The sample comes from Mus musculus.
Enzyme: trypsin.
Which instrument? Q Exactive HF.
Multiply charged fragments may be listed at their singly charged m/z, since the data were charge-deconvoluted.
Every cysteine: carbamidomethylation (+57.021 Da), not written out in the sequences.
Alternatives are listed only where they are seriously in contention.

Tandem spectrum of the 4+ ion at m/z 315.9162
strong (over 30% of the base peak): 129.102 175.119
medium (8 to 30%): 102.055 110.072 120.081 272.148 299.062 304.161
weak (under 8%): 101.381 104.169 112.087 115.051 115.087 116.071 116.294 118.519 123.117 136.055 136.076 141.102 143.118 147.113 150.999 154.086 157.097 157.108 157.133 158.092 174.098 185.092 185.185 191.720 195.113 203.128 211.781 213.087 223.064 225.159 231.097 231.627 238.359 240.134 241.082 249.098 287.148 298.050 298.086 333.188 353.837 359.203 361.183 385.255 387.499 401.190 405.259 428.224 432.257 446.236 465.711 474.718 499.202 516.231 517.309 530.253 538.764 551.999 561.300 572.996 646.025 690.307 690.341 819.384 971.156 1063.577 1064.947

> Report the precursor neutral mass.
Evaluating 4 × (m/z − 1.00728) gives 1259.636 Da.

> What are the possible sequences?
ALKEEEEKER - near certain

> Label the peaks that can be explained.
immonium E at 102.055; immonium R-NH3 at 112.087; y1-H2O at 157.108; a2 at 157.133; y1-NH3 at 158.092; y1 at 175.119; y4-H2O++ at 272.148; y2 at 304.161; y6-H2O++ at 401.190; y3 at 432.257; y7-H2O++ at 465.711; y7++ at 474.718; int(KEEE) at 516.231; y8-NH3++ at 530.253; y8++ at 538.764; y4 at 561.300; y5 at 690.341; y6 at 819.384

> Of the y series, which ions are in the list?
y1, y2, y3, y4, y5, y6, y7 and y8.